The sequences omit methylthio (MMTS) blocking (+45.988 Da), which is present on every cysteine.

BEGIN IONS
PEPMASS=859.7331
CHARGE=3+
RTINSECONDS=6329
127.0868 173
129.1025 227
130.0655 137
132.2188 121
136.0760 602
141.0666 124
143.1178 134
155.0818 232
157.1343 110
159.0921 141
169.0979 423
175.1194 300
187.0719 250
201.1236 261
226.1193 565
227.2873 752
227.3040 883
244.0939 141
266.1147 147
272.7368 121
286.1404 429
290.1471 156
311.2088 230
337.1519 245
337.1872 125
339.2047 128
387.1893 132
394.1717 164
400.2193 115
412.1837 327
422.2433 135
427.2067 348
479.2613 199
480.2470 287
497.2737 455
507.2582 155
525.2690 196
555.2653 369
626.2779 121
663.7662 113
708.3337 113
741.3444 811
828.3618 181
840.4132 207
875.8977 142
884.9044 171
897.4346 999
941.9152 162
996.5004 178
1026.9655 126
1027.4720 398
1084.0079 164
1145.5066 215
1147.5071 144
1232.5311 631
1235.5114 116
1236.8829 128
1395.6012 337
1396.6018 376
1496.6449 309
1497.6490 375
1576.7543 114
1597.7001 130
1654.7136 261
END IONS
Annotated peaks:
ion	m/z
y1 +R	175.1194
y2 +D	290.1471
y3 +H	427.2067
y4 +Q	555.2653
y5 +W	741.3444
y6 +V	840.4132
y7 +G	897.4346
y8 +V	996.5004
y9 +C	1145.5066
y10 +S	1232.5311
y11 +Y	1395.6012
y12 +T	1496.6449
y13 +T	1597.7001
y14 +G	1654.7136
y16++ +DL	941.9152
y18++ +GI	1026.9655
b2 +GE	187.0719
b3 +G	244.0939
b5 +PA	412.1837
b6 +I	525.2690
y15-NH3++	875.8977
b5-H2O	394.1717
b6-H2O	507.2582
a6	497.2737
GP-CO internal	127.0868
GP internal	155.0818
PA internal	169.0979
GPA internal	226.1193
GID internal	286.1404
GPAI internal	339.2047
DLGT internal	387.1893
immonium Y	136.0760
immonium W	159.0921
y11 isotope	1396.6018
y12 isotope	1497.6490
Putative peptide: GEGPAIGIDLGTTYSCVGVWQHDR
ID confidence: 0.99
Modified residues: only the fixed ones
Molecular formula: C111H169N31O36S2
Calculated mass: 2576.1788 Da
Precursor error: -0.5 ppm
Intensity explained: 64%
Measured neutral mass: 2576.177 Da
Residues the ladder does not order: G1-E2, P4-A5, G7-I8, D9-L10

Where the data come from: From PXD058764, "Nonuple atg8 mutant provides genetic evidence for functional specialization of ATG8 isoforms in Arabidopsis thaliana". Species of origin: Arabidopsis thaliana. The peptides come from proteins digested with trypsin. Instrument and fragmentation method: Orbitrap Exploris 480, HCD.